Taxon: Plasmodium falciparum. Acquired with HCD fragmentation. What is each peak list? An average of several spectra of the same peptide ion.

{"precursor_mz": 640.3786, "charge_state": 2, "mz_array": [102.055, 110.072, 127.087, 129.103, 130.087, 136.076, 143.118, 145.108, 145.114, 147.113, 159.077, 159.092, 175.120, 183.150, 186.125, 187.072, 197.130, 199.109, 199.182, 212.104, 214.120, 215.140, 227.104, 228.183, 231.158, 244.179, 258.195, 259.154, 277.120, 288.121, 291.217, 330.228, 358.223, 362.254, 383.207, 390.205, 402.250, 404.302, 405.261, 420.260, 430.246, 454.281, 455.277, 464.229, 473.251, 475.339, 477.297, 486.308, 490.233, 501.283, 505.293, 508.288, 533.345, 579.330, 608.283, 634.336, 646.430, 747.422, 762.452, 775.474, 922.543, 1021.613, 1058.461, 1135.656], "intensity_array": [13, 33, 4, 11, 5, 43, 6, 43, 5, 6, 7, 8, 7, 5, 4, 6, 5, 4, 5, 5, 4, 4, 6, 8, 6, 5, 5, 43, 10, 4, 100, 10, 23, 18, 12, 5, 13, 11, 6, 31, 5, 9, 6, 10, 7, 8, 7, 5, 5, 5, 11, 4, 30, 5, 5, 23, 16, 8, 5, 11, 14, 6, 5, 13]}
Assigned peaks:
291.217,y1
420.260,y2
533.345,y3
646.430,y4
775.474,y5
922.543,y6
1021.613,y7
259.154,b1
358.223,b2
505.293,b3
634.336,b4
747.422,b5
402.250,y2-H2O
231.158,a1
330.228,a2
477.297,a3
277.120,FE internal
390.205,FEI internal
102.055,immonium E
145.108,intact tag
Assignment: (itraq4)-NVFEIIEK(itraq4) (confidence 0.99)
Formula: C54[13C]6H98N12[15N]2O16
Theoretical neutral mass: 1278.7427 Da
Cleavages seen: 7 of 7